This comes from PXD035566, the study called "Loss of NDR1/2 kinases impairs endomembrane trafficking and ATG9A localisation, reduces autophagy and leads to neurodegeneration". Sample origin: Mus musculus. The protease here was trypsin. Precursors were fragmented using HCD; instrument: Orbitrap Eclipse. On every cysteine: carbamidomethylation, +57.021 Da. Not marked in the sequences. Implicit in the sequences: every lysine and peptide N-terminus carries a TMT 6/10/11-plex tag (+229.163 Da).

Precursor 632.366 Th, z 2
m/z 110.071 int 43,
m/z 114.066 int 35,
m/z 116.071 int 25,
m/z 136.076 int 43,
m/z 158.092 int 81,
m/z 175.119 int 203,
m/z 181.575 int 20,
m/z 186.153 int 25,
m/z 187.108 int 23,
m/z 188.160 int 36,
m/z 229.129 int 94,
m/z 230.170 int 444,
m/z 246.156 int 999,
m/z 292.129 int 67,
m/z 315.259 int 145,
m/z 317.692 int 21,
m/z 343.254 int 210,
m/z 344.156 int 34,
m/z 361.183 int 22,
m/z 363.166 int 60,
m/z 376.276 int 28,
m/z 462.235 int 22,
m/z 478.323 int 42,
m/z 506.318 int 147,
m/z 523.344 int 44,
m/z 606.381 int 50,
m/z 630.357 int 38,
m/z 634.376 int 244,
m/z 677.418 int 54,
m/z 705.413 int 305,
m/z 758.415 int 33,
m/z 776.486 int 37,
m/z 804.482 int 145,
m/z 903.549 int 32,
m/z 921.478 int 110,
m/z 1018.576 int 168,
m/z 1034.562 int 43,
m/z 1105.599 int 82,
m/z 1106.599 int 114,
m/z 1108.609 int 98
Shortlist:
#1 LYQAVVDAR, 0.99
Mods: only the fixed ones
Molecular formula: C54[13C]4H95N14[15N]O16
Calculated monoisotopic mass: 1262.7186 Da
Bonds covered: 8 of 8
Taxon: Mus musculus
Precursor neutral mass: 1262.717 Da
Order not shown by the fragments: none
Interpreted peaks: 246.156 y2; 230.170 intact tag; 705.413 b4; 634.376 b3; 343.254 b1; 175.119 y1; 1018.576 b7; 506.318 b2; 315.259 a1; 804.482 b5; 921.478 y8; 229.129 y2-NH3; 158.092 y1-NH3; 292.129 internal YQ; 363.166 internal YQA; 677.418 a4; 606.381 a3; 136.076 imm. Y; 478.323 a2; 630.357 y6; 776.486 a5; 344.156 y3-NH3; 758.415 y7; 903.549 b6; 462.235 internal YQAV; 361.183 y3